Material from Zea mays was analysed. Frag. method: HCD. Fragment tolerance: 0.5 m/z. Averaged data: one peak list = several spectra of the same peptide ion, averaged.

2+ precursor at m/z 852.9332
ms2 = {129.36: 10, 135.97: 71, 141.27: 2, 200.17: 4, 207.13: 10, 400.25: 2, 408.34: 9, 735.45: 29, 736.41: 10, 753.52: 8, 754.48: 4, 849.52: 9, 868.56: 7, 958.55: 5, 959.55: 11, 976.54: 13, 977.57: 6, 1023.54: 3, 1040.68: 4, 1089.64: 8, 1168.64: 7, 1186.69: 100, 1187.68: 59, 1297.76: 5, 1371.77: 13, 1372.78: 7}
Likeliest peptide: VAYGQPLQLWDDTAK
Assignment confidence: 90%
Alternative assignments: none
Modified residues: none
Theoretical neutral mass: 1703.8519 Da
Intensity explained: 84%
Cleavages seen: 5 of 14
Identified fragments:
135.97	imm Y
200.17	y2-H2O
735.45	y6
736.41	y6+i
958.55	y8-H2O
959.55	y8-NH3
976.54	y8
977.57	y8+i
1089.64	y9
1168.64	y10-H2O
1186.69	y10
1187.68	y10+i
1297.76	y11-NH3
1371.77	y12
1372.78	y12+i